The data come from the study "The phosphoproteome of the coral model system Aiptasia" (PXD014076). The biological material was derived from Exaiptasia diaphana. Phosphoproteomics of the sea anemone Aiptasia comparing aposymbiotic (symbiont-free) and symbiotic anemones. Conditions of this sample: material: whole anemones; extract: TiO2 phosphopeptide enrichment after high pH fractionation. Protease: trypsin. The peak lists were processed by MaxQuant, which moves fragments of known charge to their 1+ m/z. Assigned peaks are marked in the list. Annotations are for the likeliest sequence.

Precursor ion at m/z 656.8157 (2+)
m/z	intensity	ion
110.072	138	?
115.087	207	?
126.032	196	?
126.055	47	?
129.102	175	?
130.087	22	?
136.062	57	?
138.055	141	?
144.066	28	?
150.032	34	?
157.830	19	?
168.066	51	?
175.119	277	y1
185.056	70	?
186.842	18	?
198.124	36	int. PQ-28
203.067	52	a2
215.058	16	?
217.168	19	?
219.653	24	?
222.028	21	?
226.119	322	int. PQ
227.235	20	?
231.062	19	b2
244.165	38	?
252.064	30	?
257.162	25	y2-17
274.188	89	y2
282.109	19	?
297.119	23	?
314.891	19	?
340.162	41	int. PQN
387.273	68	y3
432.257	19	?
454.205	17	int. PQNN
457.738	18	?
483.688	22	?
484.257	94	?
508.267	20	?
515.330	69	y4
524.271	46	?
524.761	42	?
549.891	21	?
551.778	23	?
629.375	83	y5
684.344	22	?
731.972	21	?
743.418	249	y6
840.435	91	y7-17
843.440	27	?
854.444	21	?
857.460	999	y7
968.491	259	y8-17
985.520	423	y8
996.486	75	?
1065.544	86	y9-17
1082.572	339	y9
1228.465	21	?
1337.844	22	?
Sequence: DDPQNNNQIVR
Estimated confidence: almost certain
PTMs: none; Monoisotopic mass: 1311.6167 Da; Backbone bonds with an ion: 9 of 10; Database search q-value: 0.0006; Taxon: Exaiptasia diaphana